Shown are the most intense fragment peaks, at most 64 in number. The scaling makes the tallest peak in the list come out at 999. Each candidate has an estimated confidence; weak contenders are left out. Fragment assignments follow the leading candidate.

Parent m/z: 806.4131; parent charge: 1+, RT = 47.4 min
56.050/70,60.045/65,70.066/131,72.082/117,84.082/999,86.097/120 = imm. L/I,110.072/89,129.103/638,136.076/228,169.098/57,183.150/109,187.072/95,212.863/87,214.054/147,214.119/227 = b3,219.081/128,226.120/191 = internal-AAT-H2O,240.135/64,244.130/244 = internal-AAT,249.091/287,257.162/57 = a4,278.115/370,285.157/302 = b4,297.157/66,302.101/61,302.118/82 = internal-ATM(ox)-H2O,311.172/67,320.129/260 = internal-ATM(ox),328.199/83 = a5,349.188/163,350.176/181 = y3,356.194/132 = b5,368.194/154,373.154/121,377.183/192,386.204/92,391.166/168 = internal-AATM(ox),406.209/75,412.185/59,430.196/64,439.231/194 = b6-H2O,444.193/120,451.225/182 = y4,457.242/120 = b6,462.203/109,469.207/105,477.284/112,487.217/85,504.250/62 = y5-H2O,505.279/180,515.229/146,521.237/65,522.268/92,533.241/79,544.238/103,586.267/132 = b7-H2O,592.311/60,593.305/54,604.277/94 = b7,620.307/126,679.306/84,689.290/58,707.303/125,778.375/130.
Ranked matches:
1. AAAAATM(ox)AL (80%)
2. AAAATM(ox)ALA (20%)

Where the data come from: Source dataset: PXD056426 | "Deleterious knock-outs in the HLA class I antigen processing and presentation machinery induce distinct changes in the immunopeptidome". The sample was sourced from Homo sapiens. A protease was not used on the sample before the peptides were measured. Mass spectrometer: Q Exactive HF. Fragmentation method: HCD.